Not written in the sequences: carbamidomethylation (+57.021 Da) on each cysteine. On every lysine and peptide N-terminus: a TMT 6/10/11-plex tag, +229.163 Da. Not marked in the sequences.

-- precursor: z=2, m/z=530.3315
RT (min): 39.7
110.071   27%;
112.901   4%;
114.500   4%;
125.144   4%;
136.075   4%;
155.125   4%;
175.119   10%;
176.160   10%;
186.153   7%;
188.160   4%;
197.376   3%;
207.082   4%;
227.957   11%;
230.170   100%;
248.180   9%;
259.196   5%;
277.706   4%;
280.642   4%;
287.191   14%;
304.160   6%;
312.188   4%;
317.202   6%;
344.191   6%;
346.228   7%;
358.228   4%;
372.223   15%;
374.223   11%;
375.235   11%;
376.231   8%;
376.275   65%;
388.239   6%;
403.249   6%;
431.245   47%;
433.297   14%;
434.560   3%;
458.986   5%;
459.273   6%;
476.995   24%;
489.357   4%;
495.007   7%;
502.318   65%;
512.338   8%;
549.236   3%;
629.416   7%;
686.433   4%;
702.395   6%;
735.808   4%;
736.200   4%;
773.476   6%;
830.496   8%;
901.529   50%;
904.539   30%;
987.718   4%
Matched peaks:
y1: 376.275
y2: 433.297
y4: 629.416
y5: 686.433
y6: 773.476
b1: 287.191
b2: 374.223
b3: 431.245
y3-H2O: 512.338
a1: 259.196
a2: 346.228
a3: 403.249
intact tag: 230.170
Proposed sequence: GSGVPGK
Conf.: fairly high
Modified residues: only the fixed ones; Molecular formula: C41[13C]8H84N10[15N]2O13; Calculated monoisotopic mass: 1058.6490 Da; Precursor mass error: -0.5 ppm; Share of listed intensity explained: 42%; Backbone bonds with an ion: 5 of 6; Protein's organism: Drosophila melanogaster; Observed mass: 1058.648 Da; Stretches of unproven order: V4-P5

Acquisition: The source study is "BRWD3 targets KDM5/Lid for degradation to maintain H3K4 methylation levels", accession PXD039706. Sample: Drosophila melanogaster. Sample conditions: material: embryos; time: 18-24 h after egg laying; extract: anti-HA immunoprecipitation; mixed conditions: BRWD3-HA IP and Oregon-R control IP, 3 replicates each. The proteins underwent trypsin digestion. Instrument: Orbitrap Fusion (fragmentation by HCD).